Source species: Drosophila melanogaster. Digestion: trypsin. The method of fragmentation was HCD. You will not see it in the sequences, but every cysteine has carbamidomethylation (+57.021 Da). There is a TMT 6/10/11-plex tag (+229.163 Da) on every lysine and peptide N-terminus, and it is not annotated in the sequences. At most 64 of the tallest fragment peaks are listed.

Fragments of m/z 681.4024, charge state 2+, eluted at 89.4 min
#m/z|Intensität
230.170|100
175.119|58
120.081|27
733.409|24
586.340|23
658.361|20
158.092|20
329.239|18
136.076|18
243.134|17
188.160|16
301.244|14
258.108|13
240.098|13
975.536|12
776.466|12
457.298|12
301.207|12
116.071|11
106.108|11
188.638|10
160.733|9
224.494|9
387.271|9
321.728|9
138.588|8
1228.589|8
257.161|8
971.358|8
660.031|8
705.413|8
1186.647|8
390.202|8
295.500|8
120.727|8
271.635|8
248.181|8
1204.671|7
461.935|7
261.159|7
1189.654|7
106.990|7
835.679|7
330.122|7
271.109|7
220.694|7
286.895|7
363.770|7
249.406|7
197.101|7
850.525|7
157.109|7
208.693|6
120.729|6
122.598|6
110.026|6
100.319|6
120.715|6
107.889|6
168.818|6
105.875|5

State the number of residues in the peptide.
9 residues in total.

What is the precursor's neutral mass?
The m/z less the proton mass (1.00728), all multiplied by 2, is 1360.790 Da.

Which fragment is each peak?
y1: 175.119
y3: 387.271
y6: 776.466
b1: 329.239
b2: 457.298
b3: 586.340
b4: 733.409
b6: 975.536
y1-H2O: 157.109
y1-NH3: 158.092
y2-NH3: 257.161
a1: 301.244
a4: 705.413
int EFI: 390.202
imm(F): 120.081
whole tag: 230.170

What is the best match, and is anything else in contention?
- VQEFIELVR, 99%

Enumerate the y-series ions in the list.
y1, y3 and y6.

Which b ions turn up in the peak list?
b1, b2, b3, b4 and b6.

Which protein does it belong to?
E3 ubiquitin-protein transferase MAEA (Kaz, Q8MSB1), residues 201 to 209.